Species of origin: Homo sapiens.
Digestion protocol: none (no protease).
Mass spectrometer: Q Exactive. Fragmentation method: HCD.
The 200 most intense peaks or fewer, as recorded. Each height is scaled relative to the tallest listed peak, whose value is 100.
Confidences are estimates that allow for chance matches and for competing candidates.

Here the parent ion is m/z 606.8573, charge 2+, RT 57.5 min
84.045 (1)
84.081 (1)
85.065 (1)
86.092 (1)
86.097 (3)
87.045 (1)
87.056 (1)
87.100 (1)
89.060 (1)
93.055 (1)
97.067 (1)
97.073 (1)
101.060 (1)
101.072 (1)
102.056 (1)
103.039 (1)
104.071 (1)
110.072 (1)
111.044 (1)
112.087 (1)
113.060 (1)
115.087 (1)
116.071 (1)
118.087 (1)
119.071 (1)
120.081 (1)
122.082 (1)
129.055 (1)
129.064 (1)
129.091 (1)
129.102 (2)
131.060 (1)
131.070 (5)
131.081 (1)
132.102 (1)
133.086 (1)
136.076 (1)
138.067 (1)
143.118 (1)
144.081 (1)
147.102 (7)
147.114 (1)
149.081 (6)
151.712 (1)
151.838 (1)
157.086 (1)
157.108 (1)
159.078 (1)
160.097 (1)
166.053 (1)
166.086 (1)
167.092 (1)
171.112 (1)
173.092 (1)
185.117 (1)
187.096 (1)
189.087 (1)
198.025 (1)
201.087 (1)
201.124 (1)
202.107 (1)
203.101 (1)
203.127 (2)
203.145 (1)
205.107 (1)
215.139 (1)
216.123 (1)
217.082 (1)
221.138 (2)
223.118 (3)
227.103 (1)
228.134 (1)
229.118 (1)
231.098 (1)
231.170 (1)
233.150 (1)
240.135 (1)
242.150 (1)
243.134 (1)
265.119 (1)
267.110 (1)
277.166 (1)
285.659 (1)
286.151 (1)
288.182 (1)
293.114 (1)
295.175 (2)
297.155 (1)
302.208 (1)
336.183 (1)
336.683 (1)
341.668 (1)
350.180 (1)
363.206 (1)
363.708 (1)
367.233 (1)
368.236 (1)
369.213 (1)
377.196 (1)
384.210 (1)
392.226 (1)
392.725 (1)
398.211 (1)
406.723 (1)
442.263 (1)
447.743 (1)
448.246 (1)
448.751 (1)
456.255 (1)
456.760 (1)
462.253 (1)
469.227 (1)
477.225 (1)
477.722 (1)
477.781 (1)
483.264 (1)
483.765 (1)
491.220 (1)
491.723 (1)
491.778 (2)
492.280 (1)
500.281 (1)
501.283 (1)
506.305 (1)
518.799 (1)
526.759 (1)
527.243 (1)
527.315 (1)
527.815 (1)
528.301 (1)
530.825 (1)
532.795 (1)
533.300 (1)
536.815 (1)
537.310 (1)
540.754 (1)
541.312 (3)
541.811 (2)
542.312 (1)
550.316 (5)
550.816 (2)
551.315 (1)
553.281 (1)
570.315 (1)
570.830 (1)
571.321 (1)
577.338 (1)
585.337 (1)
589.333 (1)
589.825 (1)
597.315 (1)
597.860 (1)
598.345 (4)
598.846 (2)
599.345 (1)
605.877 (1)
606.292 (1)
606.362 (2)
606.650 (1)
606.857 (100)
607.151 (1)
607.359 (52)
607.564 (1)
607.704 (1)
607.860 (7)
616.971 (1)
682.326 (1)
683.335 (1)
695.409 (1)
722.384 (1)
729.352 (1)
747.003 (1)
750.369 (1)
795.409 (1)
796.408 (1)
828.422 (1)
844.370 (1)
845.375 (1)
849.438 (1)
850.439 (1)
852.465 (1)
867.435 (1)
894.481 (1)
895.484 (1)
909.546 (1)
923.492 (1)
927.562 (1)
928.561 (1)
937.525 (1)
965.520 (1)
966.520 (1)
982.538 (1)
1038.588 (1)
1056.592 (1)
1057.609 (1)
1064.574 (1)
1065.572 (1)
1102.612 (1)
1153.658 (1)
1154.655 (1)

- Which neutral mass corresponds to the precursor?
  (m/z − 1.00728) × 2 = 1211.700 Da.

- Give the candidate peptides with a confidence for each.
  REQRELVAVL
Confidence in the match: 0.99
Other contenders: n/a

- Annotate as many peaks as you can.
  84.045 = imm E-H2O; 86.097 = imm L/I; 87.100 = imm L/I isotope; 101.072 = imm Q; 102.056 = imm E; 112.087 = imm R-NH3; 132.102 = y1; 231.170 = y2; 286.151 = b2; 302.208 = y3; 341.668 = b5-NH3 2+; 350.180 = b5 2+; 398.211 = b6-NH3 2+; 406.723 = b6 2+; 447.743 = b7-NH3 2+; 448.246 = b7-NH3 2+ isotope; 448.751 = b7-NH3 2+ 2nd isotope; 456.255 = b7 2+; 456.760 = b7 2+ isotope; 483.264 = b8-NH3 2+; 483.765 = b8-NH3 2+ isotope; 491.778 = b8 2+; 492.280 = b8 2+ isotope; 532.795 = b9-NH3 2+; 533.300 = b9-NH3 2+ isotope; 541.312 = b9 2+; 541.811 = b9 2+ isotope; 542.312 = a4; 553.281 = b4-NH3; 570.315 = b4; 571.321 = b4 isotope; 597.860 = p-H2O 2+; 598.345 = p-NH3 2+; 598.846 = p-NH3 2+ isotope; 599.345 = p-NH3 2+ 2nd isotope; 606.857 = p 2+; 607.359 = p 2+ isotope; 607.860 = p 2+ 2nd isotope; 682.326 = b5-NH3; 683.335 = b5-NH3 isotope; 795.409 = b6-NH3; 796.408 = b6-NH3 isotope; 894.481 = b7-NH3; 895.484 = b7-NH3 isotope; 909.546 = y8-H2O; 927.562 = y8; 928.561 = y8 isotope; 965.520 = b8-NH3; 966.520 = b8-NH3 isotope; 982.538 = b8; 1038.588 = y9-H2O; 1056.592 = y9; 1064.574 = b9-NH3; 1065.572 = b9-NH3 isotope

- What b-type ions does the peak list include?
  b2, b4, b5, b6, b7, b8 and b9.